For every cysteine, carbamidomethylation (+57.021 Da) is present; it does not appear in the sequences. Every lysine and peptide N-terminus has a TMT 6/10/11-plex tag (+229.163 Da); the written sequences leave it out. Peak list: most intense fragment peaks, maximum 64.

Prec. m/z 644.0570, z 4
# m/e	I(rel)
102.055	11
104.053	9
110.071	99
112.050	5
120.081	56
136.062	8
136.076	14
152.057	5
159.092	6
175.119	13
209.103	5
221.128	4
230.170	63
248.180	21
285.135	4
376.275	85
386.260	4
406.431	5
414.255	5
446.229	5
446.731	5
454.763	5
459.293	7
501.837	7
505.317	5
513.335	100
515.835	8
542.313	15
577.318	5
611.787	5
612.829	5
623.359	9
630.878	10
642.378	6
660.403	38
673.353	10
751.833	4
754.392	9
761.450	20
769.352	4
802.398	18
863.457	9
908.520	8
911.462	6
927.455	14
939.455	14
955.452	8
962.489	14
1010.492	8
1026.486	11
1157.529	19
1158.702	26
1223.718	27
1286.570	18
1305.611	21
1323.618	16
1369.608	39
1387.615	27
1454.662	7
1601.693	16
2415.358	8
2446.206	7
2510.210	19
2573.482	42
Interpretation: PSQMEHAM[Oxidation]ETMM[Oxidation]FTFHK
Confidence in the match: 60%
Other candidates: PSQMEHAM[Oxidation]ETM[Oxidation]MFTFHK (35%)
These differ only in where the modification sits.
Organism: Homo sapiens
Measured neutral mass: 2572.199 Da
Labelled peaks (top candidate): 102.055: immonium E, 104.053: immonium M, 110.071: immonium H, 120.081: immonium F, 209.103: internal-HA, 230.170: cleaved tag, 285.135: internal-FH, 376.275: y1+, 386.260: a2+, 414.255: b2+, 454.763: y5++, 513.335: y2+, 542.313: b3+, 660.403: y3+, 673.353: b4+, 761.450: y4+, 802.398: b5+, 908.520: y5+, 911.462: a6+, 939.455: b6+, 1010.492: b7+, 1157.529: b8+, 1286.570: b9+, 1323.618: b10-CH4SO+, 1369.608: b10-H2O+, 1387.615: b10+, 1454.662: b11-CH4SO+, 1601.693: b12-CH4SO+

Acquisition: organism=Homo sapiens. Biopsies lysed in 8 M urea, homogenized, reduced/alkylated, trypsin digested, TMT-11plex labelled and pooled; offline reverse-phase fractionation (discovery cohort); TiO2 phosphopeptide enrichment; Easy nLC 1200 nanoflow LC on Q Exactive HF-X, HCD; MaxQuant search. Sample details: material: esophageal biopsy; multiplexed: Barrett's esophagus, paired adjacent normal and non-Barrett's control biopsies. For digestion, trypsin was used. The mass spectrometer used for acquisition was Q Exactive HF-X. These are deconvoluted peaks, so an ion of higher charge, the precursor included, can appear at its 1+ m/z.